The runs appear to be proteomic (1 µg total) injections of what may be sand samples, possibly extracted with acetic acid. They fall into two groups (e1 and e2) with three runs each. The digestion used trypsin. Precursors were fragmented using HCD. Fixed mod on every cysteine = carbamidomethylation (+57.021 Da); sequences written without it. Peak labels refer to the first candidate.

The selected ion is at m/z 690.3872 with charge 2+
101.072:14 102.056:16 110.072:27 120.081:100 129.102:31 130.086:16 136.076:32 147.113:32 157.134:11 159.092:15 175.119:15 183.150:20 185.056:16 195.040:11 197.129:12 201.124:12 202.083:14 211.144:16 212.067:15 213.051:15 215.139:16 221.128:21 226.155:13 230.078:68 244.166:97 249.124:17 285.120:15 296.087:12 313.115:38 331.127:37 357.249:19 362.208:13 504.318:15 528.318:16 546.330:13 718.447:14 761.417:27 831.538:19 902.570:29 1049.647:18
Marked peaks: 120.08 immonium F, 244.17 y2, 230.08 b2, 313.12 b3-H2O, 331.13 b3, 147.11 y1, 129.10 y1-H2O, 902.57 y8, 221.13 internal TF-CO, 183.15 internal LP-CO, 831.54 y7, 357.25 y3, 1049.65 y9, 249.12 internal TF, 211.14 internal LP, 215.14 internal LT, 130.09 y1-NH3, 212.07 b2-H2O, 213.05 b2-NH3, 504.32 y4, 202.08 a2, 718.45 y6, 226.16 y2-H2O, 362.21 internal TIF, 197.13 internal LT-H2O
Best match: DNTFALTIFLPK - high
Elemental formula: C66H102N14O18
Monoisotopic mass: 1378.7497 Da
Matched intensity: 74%
Cleavages seen: 9 of 11
Observed mass: 1378.760 Da
Order not shown by the fragments: D1-N2, T7-I8